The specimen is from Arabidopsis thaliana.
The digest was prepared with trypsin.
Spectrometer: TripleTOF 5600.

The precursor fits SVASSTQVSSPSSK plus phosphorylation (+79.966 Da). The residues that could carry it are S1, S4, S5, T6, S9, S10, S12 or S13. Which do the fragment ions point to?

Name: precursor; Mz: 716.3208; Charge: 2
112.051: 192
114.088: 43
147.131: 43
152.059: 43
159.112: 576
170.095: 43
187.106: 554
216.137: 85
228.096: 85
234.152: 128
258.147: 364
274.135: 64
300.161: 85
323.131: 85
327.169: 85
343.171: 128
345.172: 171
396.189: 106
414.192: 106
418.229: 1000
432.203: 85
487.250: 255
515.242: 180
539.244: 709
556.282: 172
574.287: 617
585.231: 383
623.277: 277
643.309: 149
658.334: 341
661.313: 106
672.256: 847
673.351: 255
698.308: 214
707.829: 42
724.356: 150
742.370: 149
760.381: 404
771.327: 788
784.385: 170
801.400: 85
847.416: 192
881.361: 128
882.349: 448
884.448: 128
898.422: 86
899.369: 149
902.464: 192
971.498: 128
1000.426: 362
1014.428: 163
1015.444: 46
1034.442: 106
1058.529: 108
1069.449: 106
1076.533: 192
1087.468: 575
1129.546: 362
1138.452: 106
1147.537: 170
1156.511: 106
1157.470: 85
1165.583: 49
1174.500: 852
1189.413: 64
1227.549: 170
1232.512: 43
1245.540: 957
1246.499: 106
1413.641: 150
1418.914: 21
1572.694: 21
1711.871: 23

Ion evidence (y(5) at 585.231 and b(9) at 847.416) fits S10, not S9. A modification at S10 accounts for y(4) at 418.229 and b(10) at 1014.428, whereas one at S12 does not. Placement on S10 fits y(4) at 418.229 and b(10) at 1014.428; placement on S13 does not. With the modification at S10, the peptide reads SVASSTQVSS[Phospho]PSSK.

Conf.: fairly confident
Interpreted peaks: 418.23 = y(4), 585.23 = y(5), 672.26 = y(6), 771.33 = y(7), 899.37 = y(8), 1000.43 = y(9), 1087.47 = y(10), 1174.50 = y(11), 1245.54 = y(12), 623.28 = y(12)++, 187.11 = b(2), 258.15 = b(3), 345.17 = b(4), 432.20 = b(5), 661.31 = b(7), 760.38 = b(8), 847.42 = b(9), 1014.43 = b(10), 216.14 = y(2)-H2O, 487.25 = y(5)-H3PO4, 574.29 = y(6)-H3PO4, 673.35 = y(7)-H3PO4, 801.40 = y(8)-H3PO4, 881.36 = y(8)-H2O, 882.35 = y(8)-NH3, 902.46 = y(9)-H3PO4, 1069.45 = y(10)-H2O, 1076.53 = y(11)-H3PO4, 1157.47 = y(11)-NH3, 1147.54 = y(12)-H3PO4, 1227.55 = y(12)-H2O, 327.17 = b(4)-H2O, 414.19 = b(5)-H2O, 515.24 = b(6)-H2O, 643.31 = b(7)-H2O, 742.37 = b(8)-H2O, 159.11 = a(2)